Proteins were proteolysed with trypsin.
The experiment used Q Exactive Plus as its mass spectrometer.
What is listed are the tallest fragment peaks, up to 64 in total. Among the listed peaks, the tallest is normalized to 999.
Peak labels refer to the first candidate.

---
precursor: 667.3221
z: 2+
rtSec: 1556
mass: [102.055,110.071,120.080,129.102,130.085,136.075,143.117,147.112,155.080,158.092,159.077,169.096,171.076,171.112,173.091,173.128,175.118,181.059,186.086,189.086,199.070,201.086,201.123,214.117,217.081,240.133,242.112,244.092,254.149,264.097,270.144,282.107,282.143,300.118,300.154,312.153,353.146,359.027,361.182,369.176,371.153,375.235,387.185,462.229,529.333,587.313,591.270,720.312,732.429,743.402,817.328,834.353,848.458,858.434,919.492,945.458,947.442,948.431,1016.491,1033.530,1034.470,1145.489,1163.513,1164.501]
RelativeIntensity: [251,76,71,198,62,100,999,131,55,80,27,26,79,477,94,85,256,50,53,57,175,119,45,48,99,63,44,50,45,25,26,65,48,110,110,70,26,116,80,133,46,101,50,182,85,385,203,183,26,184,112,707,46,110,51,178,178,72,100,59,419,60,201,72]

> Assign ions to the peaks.
imm. E: 102.055
a2: 143.117
y1-NH3: 158.092
internal TG: 159.077
b2: 171.112
internal SI-CO: 173.128
y1: 175.118
internal ES-CO: 189.086
internal ES-H2O: 199.070
internal SI: 201.123
internal ES: 217.081
internal NE: 244.092
b3-H2O: 282.143
b3: 300.154
y3: 361.182
b4-H2O: 369.176
b4: 387.185
y4: 462.229
y5: 591.270
y6: 720.312
y7-NH3: 817.328
y7: 834.353
y8: 947.442
y9: 1034.470
y10: 1163.513

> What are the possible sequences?
GIESINEETGER
Confidence: 90%
Other contenders: none

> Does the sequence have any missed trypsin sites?
Missed cleavages: none.

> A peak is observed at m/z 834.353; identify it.
Peak at m/z 834.353, assigned y7: the last 7 residues (NEETGER), charge 1+.

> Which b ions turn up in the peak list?
b2, b3 and b4.